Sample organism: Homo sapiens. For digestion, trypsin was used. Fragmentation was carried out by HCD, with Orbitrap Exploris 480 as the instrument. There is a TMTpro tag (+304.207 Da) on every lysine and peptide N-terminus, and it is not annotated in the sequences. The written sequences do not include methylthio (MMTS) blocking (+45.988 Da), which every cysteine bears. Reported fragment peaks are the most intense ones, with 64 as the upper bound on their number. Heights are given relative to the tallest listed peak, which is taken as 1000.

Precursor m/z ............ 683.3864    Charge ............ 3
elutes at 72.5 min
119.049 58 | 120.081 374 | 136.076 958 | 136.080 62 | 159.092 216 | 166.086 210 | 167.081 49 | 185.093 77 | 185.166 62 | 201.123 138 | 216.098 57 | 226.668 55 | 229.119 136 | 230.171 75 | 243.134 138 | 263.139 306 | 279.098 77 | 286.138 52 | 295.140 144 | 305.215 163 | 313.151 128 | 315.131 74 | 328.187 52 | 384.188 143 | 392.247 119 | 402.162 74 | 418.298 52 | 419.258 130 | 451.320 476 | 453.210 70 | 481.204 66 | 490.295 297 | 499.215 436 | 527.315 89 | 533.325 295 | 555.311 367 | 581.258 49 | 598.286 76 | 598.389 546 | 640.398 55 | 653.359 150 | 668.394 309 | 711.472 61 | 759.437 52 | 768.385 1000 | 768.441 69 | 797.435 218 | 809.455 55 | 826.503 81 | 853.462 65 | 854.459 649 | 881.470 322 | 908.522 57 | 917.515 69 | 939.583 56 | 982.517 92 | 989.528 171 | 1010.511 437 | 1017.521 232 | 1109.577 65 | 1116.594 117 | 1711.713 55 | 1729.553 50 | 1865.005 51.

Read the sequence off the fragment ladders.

With a charge of 3+, the precursor at m/z 683.3864 amounts to 2047.137 Da as a neutral molecule.

y ladder (C-terminus first), start = water + proton (19.018):
y1 451.320: +432.302 = K(+304.21)
y2 598.389: +147.069 = F
y3 711.472: +113.083 = L/I
y4 826.503: +115.031 = D
y5 939.583: +113.080 = L/I
What remains between the final y ion and the whole peptide (MH+)? 1108.56 = a gap (residues unknown)

b series, read from the N-terminus, starting from a proton (1.007):
b1 419.258: +418.251 = N with the terminal +304.21
b2 490.295: +71.037 = A
b3 653.359: +163.064 = Y
b4 768.385: +115.026 = D
b5 881.470: +113.085 = L/I
b6 1010.511: +129.041 = E
b7 1109.577: +99.066 = V

The matching sequence is NAYDLEVIDIFK, which has a calculated mass of 2047.149 Da. Caveat: nothing in these steps tells L from I.

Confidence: 0.99
Marked peaks:
120.081  imm(F)
136.076  imm(Y)
201.123  int DL-CO
229.119  int DL
243.134  int LE
279.098  int YD
305.215  tag ion
328.187  int VID
419.258  b1
451.320  y1
490.295  b2
598.389  y2
653.359  b3
711.472  y3
768.385  b4
826.503  y4
881.470  b5
939.583  y5
982.517  a6
1010.511  b6
1109.577  b7